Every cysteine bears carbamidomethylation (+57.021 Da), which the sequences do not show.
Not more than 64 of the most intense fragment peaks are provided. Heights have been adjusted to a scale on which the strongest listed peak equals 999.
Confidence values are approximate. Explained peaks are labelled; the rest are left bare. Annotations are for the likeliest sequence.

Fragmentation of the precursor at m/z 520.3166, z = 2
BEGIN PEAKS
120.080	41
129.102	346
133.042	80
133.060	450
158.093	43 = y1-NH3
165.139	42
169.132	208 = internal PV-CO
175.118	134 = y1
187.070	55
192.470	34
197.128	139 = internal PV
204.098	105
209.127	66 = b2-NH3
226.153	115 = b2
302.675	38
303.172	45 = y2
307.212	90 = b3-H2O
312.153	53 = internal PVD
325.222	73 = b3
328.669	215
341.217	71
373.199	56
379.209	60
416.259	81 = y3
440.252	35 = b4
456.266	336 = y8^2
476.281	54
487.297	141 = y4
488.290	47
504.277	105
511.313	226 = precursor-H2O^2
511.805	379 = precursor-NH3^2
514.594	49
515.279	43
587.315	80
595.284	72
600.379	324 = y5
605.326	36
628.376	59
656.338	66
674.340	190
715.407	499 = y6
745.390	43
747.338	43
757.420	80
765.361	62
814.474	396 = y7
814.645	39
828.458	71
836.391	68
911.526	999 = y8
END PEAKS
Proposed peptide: KPVDLAIQR
Confidence: confident
PTMs: none
Formula: C46H82N14O13
Theoretical neutral mass: 1038.6186 Da
Mass error: +0.1 ppm
Intensity explained: 61%
Bond coverage: 8 of 8
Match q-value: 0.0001
Source protein: Cell division cycle protein 73 (cdc-73, Q9N5U5)
Protein positions: 393-401
Protein's organism: Caenorhabditis elegans

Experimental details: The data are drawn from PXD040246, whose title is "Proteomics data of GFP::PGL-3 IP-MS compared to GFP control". Taxon: Caenorhabditis elegans. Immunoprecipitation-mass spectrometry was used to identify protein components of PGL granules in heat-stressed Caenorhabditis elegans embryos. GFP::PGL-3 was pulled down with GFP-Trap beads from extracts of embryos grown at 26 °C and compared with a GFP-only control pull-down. Sample conditions: material: embryos; treatment: heat stress (26 °C); extract: GFP-Trap immunoprecipitation. Proteins were proteolysed with trypsin. Mass spectrometer: Orbitrap Exploris 480. Fragmentation method: HCD.